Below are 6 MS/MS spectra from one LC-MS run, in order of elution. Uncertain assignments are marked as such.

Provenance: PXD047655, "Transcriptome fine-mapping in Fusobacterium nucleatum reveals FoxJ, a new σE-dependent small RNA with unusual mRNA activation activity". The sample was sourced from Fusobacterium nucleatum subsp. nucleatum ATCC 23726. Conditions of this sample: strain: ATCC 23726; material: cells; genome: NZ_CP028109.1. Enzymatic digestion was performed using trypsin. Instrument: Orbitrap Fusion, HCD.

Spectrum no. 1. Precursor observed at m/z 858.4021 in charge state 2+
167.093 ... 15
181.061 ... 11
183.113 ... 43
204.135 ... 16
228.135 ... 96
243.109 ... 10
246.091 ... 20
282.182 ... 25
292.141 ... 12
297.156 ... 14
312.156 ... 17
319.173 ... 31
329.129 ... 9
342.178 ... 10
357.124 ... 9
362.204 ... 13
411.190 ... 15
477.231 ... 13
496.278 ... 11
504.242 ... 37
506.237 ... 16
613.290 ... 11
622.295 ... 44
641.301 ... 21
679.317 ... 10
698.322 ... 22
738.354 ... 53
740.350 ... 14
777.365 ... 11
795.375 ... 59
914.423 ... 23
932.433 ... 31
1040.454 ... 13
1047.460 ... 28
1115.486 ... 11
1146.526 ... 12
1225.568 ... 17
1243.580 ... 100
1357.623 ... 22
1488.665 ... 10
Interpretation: GAVMNPVDHPH(+57.02)GGGEGK (prob. 65%); alternatively GAVMNPVDH(+57.02)PHGGGEGK (prob. 10%)
Explained peaks for the leading candidate:
167.093 ... 15 ?
181.061 ... 11 ?
183.113 ... 43 ?
204.135 ... 16 y2
228.135 ... 96 b3
243.109 ... 10 ?
246.091 ... 20 int. MN
282.182 ... 25 ?
292.141 ... 12 int. PH(+57.02)
297.156 ... 14 ?
312.156 ... 17 int. PVD
319.173 ... 31 ?
329.129 ... 9 ?
342.178 ... 10 ?
357.124 ... 9 ?
362.204 ... 13 ?
411.190 ... 15 ?
477.231 ... 13 ?
496.278 ... 11 ?
504.242 ... 37 y6
506.237 ... 16 ?
613.290 ... 11 y12-H2O++
622.295 ... 44 y12++
641.301 ... 21 ?
679.317 ... 10 y13++
698.322 ... 22 y7
738.354 ... 53 ?
740.350 ... 14 int. PVDHPH(+57.02)
777.365 ... 11 y8-H2O
795.375 ... 59 y8
914.423 ... 23 y9-H2O
932.433 ... 31 y9
1040.454 ... 13 ?
1047.460 ... 28 y10
1115.486 ... 11 ?
1146.526 ... 12 y11
1225.568 ... 17 y12-H2O
1243.580 ... 100 y12
1357.623 ... 22 y13
1488.665 ... 10 y14

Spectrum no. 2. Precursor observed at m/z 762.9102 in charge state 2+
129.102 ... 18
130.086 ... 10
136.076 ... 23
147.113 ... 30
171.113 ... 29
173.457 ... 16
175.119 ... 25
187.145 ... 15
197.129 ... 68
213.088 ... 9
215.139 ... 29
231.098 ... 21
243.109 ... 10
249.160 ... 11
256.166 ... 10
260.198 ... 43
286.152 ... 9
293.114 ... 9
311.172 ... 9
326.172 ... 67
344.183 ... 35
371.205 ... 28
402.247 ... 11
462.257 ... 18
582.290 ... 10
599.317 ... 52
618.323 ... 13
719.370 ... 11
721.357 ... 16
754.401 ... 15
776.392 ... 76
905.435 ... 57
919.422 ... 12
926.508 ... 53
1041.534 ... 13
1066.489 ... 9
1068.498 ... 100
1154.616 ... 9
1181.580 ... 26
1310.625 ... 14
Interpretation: RVDIN(+0.98)GSPINPVSR (prob. 80%)
Explained peaks:
129.102 ... 18 ?
130.086 ... 10 ?
136.076 ... 23 ?
147.113 ... 30 ?
171.113 ... 29 ?
173.457 ... 16 ?
175.119 ... 25 y1
187.145 ... 15 ?
197.129 ... 68 ?
213.088 ... 9 ?
215.139 ... 29 ?
231.098 ... 21 ?
243.109 ... 10 ?
249.160 ... 11 ?
256.166 ... 10 ?
260.198 ... 43 ?
286.152 ... 9 ?
293.114 ... 9 ?
311.172 ... 9 ?
326.172 ... 67 ?
344.183 ... 35 ?
371.205 ... 28 b3
402.247 ... 11 ?
462.257 ... 18 ?
582.290 ... 10 b5-NH3
599.317 ... 52 b5
618.323 ... 13 ?
719.370 ... 11 ?
721.357 ... 16 ?
754.401 ... 15 prec-NH3++
776.392 ... 76 ?
905.435 ... 57 ?
919.422 ... 12 ?
926.508 ... 53 y9
1041.534 ... 13 y10
1066.489 ... 9 ?
1068.498 ... 100 ?
1154.616 ... 9 y11
1181.580 ... 26 ?
1310.625 ... 14 ?

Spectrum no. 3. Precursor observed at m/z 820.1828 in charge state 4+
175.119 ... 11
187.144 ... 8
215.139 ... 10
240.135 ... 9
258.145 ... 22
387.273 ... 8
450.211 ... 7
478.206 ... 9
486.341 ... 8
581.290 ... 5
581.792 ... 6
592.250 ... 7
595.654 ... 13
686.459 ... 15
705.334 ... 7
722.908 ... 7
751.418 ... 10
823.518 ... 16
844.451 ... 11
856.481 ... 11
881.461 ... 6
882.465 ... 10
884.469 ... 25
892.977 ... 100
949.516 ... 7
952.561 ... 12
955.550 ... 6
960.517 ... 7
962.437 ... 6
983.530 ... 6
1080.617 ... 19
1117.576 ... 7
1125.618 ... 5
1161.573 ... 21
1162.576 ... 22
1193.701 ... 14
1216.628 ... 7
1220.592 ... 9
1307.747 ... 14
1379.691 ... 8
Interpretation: VKLTN(+0.98)GIEVTC(+57.02)YIPGEGHNLQEHSIVLVR at M+1 (prob. 90%)
Protein match: Small ribosomal subunit protein uS12 (rpsL, Q8RIL9) | Protein positions: 55-83 | Organism: Fusobacterium nucleatum
Explained peaks:
175.119 ... 11 y1
187.144 ... 8 int. LT-CO
215.139 ... 10 int. LT
240.135 ... 9 ?
258.145 ... 22 ?
387.273 ... 8 y3
450.211 ... 7 ?
478.206 ... 9 int. PGEGH
486.341 ... 8 y4
581.290 ... 5 ?
581.792 ... 6 ?
592.250 ... 7 int. PGEGHN
595.654 ... 13 y16+++
686.459 ... 15 y6
705.334 ... 7 ?
722.908 ... 7 y12++
751.418 ... 10 y13++
823.518 ... 16 y7
844.451 ... 11 y15++
856.481 ... 11 b8
881.461 ... 6 ?
882.465 ... 10 ?
884.469 ... 25 y16-NH3++
892.977 ... 100 y16++
949.516 ... 7 y17++
952.561 ... 12 y8
955.550 ... 6 b9
960.517 ... 7 ?
962.437 ... 6 ?
983.530 ... 6 ?
1080.617 ... 19 y9
1117.576 ... 7 ?
1125.618 ... 5 ?
1161.573 ... 21 ?
1162.576 ... 22 ?
1193.701 ... 14 y10
1216.628 ... 7 b11
1220.592 ... 9 ?
1307.747 ... 14 y11
1379.691 ... 8 b12

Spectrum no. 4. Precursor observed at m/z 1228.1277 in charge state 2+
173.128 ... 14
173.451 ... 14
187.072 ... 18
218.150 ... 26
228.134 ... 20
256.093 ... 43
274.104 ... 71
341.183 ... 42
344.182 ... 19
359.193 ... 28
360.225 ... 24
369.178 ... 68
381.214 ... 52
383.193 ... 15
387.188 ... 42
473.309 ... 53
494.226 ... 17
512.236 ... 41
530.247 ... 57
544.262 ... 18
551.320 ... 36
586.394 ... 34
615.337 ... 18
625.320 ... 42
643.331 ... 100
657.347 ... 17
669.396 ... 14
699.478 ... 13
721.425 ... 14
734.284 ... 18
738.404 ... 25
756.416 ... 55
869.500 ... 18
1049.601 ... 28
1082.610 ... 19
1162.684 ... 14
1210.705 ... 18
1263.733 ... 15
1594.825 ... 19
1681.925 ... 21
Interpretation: ELGIPDYM(+15.99)VDRHPFPGPGLGIR at M+3 (prob. 60%)
Explained peaks:
173.128 ... 14 ?
173.451 ... 14 ?
187.072 ... 18 ?
218.150 ... 26 ?
228.134 ... 20 ?
256.093 ... 43 ?
274.104 ... 71 ?
341.183 ... 42 ?
344.182 ... 19 ?
359.193 ... 28 ?
360.225 ... 24 ?
369.178 ... 68 ?
381.214 ... 52 ?
383.193 ... 15 ?
387.188 ... 42 ?
473.309 ... 53 ?
494.226 ... 17 ?
512.236 ... 41 ?
530.247 ... 57 ?
544.262 ... 18 ?
551.320 ... 36 ?
586.394 ... 34 ?
615.337 ... 18 ?
625.320 ... 42 b6
643.331 ... 100 ?
657.347 ... 17 ?
669.396 ... 14 y7
699.478 ... 13 ?
721.425 ... 14 ?
734.284 ... 18 ?
738.404 ... 25 ?
756.416 ... 55 ?
869.500 ... 18 ?
1049.601 ... 28 ?
1082.610 ... 19 ?
1162.684 ... 14 ?
1210.705 ... 18 ?
1263.733 ... 15 ?
1594.825 ... 19 ?
1681.925 ... 21 ?

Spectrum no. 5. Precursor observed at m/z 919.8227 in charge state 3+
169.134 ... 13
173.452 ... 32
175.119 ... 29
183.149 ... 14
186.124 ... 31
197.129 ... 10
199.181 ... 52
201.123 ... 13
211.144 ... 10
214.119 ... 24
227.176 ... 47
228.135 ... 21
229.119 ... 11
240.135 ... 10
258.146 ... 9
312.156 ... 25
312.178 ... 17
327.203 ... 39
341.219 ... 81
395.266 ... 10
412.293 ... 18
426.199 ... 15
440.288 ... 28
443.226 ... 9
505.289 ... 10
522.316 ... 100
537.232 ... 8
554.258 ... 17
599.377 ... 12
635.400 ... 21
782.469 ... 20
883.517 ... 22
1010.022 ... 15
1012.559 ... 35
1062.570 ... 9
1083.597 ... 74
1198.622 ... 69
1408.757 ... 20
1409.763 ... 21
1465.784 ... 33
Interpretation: ILNVLGEPVDNQGPLN(+0.98)AETFLPIHR (prob. 50%); alternatively ILNVLGEPVDNQGPIN(+0.98)AETFLPIHR (prob. 50%)
Explained peaks for the leading candidate:
169.134 ... 13 int. PV-CO
173.452 ... 32 ?
175.119 ... 29 y1
183.149 ... 14 int. PL-CO
186.124 ... 31 int. NV-CO
197.129 ... 10 int. PV
199.181 ... 52 a2
201.123 ... 13 int. LN(+0.98)-CO
211.144 ... 10 int. PL
214.119 ... 24 int. NV
227.176 ... 47 b2
228.135 ... 21 int. LN
229.119 ... 11 int. LN(+0.98)
240.135 ... 10 ?
258.146 ... 9 ?
312.156 ... 25 int. PVD
312.178 ... 17 y2
327.203 ... 39 int. LNV
341.219 ... 81 b3
395.266 ... 10 ?
412.293 ... 18 a4
426.199 ... 15 int. PVDN
440.288 ... 28 b4
443.226 ... 9 ?
505.289 ... 10 y4-NH3
522.316 ... 100 y4
537.232 ... 8 ?
554.258 ... 17 int. PVDNQ
599.377 ... 12 ?
635.400 ... 21 y5
782.469 ... 20 y6
883.517 ... 22 y7
1010.022 ... 15 y18++
1012.559 ... 35 y8
1062.570 ... 9 ?
1083.597 ... 74 y9
1198.622 ... 69 y10
1408.757 ... 20 y12
1409.763 ... 21 y12 13C
1465.784 ... 33 y13

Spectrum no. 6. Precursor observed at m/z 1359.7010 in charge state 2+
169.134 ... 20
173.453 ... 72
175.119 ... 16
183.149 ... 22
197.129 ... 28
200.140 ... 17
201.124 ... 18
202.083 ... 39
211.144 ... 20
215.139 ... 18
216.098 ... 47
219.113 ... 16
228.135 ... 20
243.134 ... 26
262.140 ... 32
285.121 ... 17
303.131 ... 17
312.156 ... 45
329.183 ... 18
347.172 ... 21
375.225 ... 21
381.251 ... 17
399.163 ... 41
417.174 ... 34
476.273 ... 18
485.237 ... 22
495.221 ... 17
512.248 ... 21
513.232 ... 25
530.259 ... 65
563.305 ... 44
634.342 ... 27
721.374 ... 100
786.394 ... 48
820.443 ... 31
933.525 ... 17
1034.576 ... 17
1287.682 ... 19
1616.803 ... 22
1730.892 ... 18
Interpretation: SNTNIFAQLIDDVN(-17.03)GVTLVSASTIDK (prob. 70%)
Explained peaks:
169.134 ... 20 ?
173.453 ... 72 ?
175.119 ... 16 ?
183.149 ... 22 ?
197.129 ... 28 int. TL-H2O
200.140 ... 17 int. NI-CO
201.124 ... 18 int. VT
202.083 ... 39 b2
211.144 ... 20 ?
215.139 ... 18 int. TL
216.098 ... 47 int. NT
219.113 ... 16 int. FA
228.135 ... 20 int. NI
243.134 ... 26 ?
262.140 ... 32 y2
285.121 ... 17 b3-H2O
303.131 ... 17 b3
312.156 ... 45 ?
329.183 ... 18 int. TNI
347.172 ... 21 int. FAQ
375.225 ... 21 y3
381.251 ... 17 ?
399.163 ... 41 b4-H2O
417.174 ... 34 b4
476.273 ... 18 y4
485.237 ... 22 ?
495.221 ... 17 ?
512.248 ... 21 b5-H2O
513.232 ... 25 b5-NH3
530.259 ... 65 b5
563.305 ... 44 y5
634.342 ... 27 y6
721.374 ... 100 y7
786.394 ... 48 ?
820.443 ... 31 y8
933.525 ... 17 y9
1034.576 ... 17 y10
1287.682 ... 19 y13
1616.803 ... 22 y16
1730.892 ... 18 ?